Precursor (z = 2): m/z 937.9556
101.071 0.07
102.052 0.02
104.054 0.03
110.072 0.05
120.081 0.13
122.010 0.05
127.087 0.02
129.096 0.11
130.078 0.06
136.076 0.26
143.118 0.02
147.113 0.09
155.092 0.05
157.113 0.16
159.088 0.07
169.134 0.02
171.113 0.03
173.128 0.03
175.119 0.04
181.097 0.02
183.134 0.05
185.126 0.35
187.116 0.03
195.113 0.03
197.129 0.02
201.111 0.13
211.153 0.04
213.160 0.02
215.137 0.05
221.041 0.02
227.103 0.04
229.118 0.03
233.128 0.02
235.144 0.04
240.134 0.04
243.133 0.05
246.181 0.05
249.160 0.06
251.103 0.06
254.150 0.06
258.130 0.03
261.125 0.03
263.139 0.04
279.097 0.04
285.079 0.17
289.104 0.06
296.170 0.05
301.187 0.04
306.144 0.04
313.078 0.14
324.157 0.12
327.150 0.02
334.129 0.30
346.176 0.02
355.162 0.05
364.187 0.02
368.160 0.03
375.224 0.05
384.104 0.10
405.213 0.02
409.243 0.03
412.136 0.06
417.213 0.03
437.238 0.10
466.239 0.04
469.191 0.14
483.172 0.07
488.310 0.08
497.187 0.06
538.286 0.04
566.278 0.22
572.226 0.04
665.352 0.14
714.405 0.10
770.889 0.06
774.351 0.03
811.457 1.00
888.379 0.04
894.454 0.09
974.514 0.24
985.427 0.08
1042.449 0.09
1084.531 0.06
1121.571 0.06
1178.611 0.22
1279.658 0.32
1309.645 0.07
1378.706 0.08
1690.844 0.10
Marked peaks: 147.11 [y1] | 246.18 [y2] | 375.22 [y3] | 488.31 [y4] | 714.41 [y6] | 811.46 [y7] | 974.51 [y8] | 1121.57 [y9] | 1178.61 [y10] | 1279.66 [y11] | 1378.71 [y12] | 185.13 [b2] | 334.13 [b3] | 497.19 [b4] | 469.19 [a4] | 195.11 [PP internal] | 215.14 [EI-CO internal] | 221.04 [AC(+45.99) internal] | 227.10 [PE internal] | 229.12 [EV internal] | 233.13 [YP-CO internal] | 235.14 [YV-CO internal] | 243.13 [EI internal] | 261.13 [YP internal] | 263.14 [YV internal] | 306.14 [TGF internal] | 324.16 [PPE internal] | 346.18 [YVT-H2O internal] | 364.19 [YVT internal] | 368.16 [GFY internal] | 384.10 [AC(+45.99)Y internal] | 405.21 [VTGF internal] | 412.14 [C(+45.99)YV internal] | 437.24 [PPEI internal] | 483.17 [AC(+45.99)YV internal] | 665.35 [PPEIEV internal] | 120.08 [imm(F)] | 136.08 [imm(Y)]
What it could be:
1. LAC(+45.99)YVTGFYPPEIEVK (prob. 99%)
PTMs: methylthio (MMTS) blocking on C3; Formula: C88H131N17O24S2; Calculated mass: 1873.8994 Da; Mass error: -1.5 ppm; Explained intensity: 61%; Bonds covered: 13 of 15; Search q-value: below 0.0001; Measured neutral mass: 1873.897 Da

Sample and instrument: This one is from Gallus gallus. Sample details: strain: specific-pathogen-free White Leghorn; material: spleen; time: 4 days post-infection. The digesting enzyme was trypsin. The mass spectrometer was Q Exactive.